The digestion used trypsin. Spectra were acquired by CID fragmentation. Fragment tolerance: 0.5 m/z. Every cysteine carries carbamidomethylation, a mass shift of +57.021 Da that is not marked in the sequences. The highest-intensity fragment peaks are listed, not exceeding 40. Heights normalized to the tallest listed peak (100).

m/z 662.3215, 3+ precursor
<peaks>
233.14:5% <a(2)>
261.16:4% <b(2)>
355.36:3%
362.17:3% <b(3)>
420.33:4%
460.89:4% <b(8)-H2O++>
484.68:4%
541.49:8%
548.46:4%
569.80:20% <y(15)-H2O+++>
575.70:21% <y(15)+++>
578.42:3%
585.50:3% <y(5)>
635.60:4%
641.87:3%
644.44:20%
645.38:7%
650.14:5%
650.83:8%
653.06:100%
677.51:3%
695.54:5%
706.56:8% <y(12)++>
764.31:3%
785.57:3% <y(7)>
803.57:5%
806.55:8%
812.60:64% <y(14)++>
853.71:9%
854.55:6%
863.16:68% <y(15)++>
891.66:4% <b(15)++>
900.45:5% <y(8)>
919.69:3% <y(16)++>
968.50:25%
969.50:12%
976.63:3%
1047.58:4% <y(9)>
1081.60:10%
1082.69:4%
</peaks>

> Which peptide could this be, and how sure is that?
FLTPDHQVFDAEHLMGK - 0.99

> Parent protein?
Inosine-5'-monophosphate dehydrogenase (guaB, P21879), residues 101 to 117.

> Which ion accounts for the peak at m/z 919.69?
The peak at m/z 919.69 is y(16)++: the last 16 residues (LTPDHQVFDAEHLMGK), charge 2+.

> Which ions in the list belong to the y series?
y5, y7, y8, y9, y12, y14, y15 and y16.